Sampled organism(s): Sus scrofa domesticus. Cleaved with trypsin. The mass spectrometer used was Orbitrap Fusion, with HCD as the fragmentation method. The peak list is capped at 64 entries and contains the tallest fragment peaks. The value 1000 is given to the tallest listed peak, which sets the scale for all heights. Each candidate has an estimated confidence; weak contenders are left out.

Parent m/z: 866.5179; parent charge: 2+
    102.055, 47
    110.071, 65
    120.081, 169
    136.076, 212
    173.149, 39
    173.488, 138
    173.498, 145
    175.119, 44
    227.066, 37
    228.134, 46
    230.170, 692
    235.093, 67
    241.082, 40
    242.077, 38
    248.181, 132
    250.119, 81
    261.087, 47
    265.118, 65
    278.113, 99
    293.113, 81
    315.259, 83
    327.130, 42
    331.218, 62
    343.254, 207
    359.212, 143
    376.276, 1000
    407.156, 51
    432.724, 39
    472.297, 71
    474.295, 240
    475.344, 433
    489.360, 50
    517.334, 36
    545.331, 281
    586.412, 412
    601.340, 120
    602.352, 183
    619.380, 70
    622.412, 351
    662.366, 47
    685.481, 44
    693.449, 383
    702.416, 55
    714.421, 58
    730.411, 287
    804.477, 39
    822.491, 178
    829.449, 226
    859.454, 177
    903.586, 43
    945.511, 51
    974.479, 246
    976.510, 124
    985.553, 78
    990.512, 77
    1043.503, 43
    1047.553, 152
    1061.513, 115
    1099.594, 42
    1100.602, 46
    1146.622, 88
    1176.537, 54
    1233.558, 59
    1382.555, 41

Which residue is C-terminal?
Lysine, K.

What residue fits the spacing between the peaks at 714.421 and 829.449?
They sit 115.028 apart, and that matches aspartate (D) (residue mass 115.027).

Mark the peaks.
376.28 = y1 +K(tmt), 489.36 = y2 +L, 586.41 = y3 +P, 685.48 = y4 +V, 903.59 = y6 +FA, 359.21 = b1 +(tmt)-E, 472.30 = b2 +I, 601.34 = b3 +E, 714.42 = b4 +L, 829.45 = b5 +D, 976.51 = b6 +F, 1047.55 = b7 +A, 1146.62 = b8 +V, 331.22 = a1, 102.06 = immonium E, 120.08 = immonium F, 230.17 = tag ion

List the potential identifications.
1) (tmt)-EIELDFAVPLK(tmt) | 0.99

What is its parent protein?
Titin (A0A480SN35), residues 6258 to 6268; number of other genes with the same peptide: 18.

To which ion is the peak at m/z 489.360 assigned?
m/z 489.360, ion y2, the last 2 residues (LK), charge 1+.

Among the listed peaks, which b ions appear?
b1, b2, b3, b4, b5, b6, b7 and b8.